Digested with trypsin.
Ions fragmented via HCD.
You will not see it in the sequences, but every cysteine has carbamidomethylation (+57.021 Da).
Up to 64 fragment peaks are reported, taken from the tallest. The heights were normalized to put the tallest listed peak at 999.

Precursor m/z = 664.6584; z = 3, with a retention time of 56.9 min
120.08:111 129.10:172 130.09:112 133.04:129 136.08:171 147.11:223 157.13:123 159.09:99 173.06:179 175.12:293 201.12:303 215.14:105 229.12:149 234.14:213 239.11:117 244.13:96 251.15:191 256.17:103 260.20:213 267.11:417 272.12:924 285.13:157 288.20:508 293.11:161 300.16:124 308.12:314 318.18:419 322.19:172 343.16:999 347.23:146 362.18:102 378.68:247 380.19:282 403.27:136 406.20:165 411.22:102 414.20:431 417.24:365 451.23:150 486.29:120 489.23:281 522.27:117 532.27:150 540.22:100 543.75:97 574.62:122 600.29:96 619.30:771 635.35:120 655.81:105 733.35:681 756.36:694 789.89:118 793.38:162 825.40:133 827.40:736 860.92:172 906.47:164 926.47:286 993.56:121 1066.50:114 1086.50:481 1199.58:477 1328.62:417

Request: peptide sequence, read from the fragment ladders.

A neutral mass of 1990.953 Da follows from the precursor at m/z 664.6584 with charge 3+.

y ions in order from the C-terminus, measured from water plus a proton (19.018):
y1 175.12: +156.10 = R
y2 288.20: +113.08 = L/I
y3 417.24: +129.04 = E
y4 532.27: +115.03 = D
y5 619.30: +87.03 = S
y6 756.36: +137.06 = H
y7 827.40: +71.04 = A
y8 926.47: +99.07 = V
y9 1086.50: +160.03 = C(+57.02)
y10 1199.58: +113.08 = L/I
y11 1328.62: +129.04 = E
Interval from the last y ion to the full peptide (MH+): 663.34 = residues not identified by this step

b series | from N-terminus | start H+ (1.007):
b2 272.12: +271.11 = perhaps D + R (order unknown)
b3 343.16: +71.04 = A
b4 414.20: +71.04 = A
b(n) 793.38: +379.18 = residues not identified by this step
b(n) 906.47: +113.09 = L/I
b(n) 1066.50: +160.03 = C(+57.02)

Across the two ladders, b 414.20 to the complement of y 1328.62: 250.15 = perhaps H + L/I (order unknown)

The steps fix <gap 271.11>AA<gap 250.15>ELCVAHSDELR, where a mass stands for residues that they leave open. L is written for L/I.

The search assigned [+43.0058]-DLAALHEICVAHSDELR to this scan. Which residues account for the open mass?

271.11 Da is [+43.0058]-DL, whose residues add up to 271.117.
250.15 Da is LH, whose residues add up to 250.143.
Total: 1990.953 Da calculated, 1990.953 Da from the precursor.

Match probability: 99%
Explained peaks: 343.16 -> b3, 272.12 -> b2, 619.30 -> y5, 827.40 -> y7, 756.36 -> y6, 733.35 -> y12++, 288.20 -> y2, 1086.50 -> y9, 1199.58 -> y10, 414.20 -> b4, 1328.62 -> y11, 267.11 -> int HE, 417.24 -> y3, 175.12 -> y1, 926.47 -> y8, 380.19 -> int LHE, 378.68 -> y6++, 251.15 -> int LH, 322.19 -> int ALH, 860.92 -> y15++, 906.47 -> b8, 793.38 -> b7, 451.23 -> int ALHE, 532.27 -> y4, 825.40 -> y14++, 133.04 -> Imm-C(cam), 789.89 -> y13++, 239.11 -> int HE-CO, 1066.50 -> b9, 655.81 -> y11-H2O++, 256.17 -> int LAA, 362.18 -> int LHE-H2O, 540.22 -> int HEIC, 543.75 -> y9++, 600.29 -> y10++, 244.13 -> a2